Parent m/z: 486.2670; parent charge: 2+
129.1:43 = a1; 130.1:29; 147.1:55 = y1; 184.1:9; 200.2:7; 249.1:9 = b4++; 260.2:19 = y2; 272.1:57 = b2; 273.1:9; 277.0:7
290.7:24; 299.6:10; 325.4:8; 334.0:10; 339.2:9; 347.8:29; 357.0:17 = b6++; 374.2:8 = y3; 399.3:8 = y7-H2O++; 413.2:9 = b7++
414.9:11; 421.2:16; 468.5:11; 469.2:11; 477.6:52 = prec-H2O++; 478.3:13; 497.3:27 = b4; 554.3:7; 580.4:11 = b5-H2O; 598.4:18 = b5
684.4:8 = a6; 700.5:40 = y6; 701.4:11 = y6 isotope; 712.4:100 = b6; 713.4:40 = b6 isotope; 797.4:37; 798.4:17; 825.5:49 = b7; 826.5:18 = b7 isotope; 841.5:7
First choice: RDPQTNIK
Estimated confidence: 99%
Other candidates: none in contention
Modifications: none | Protein's organism: Ruminiclostridium cellulolyticum | Order taken from the database: R1-D2, P3-Q4

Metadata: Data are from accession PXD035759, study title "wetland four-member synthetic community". Recorded for this sample: organism: Ruminiclostridium cellulolyticum + Desulfovibrio vulgaris + Methanospirillum hungatei + Methanosaeta concilii; strain: H10 + Hildenborough + JF-1 + GP6; material: cells (quad-culture cell pellet); medium: modified VM medium with 10 g/L cellulose. Digestion protease: trypsin. Precursors were fragmented using HCD; instrument: LTQ Orbitrap Elite. Low-resolution MS/MS; allow 0.5 m/z on fragment masses.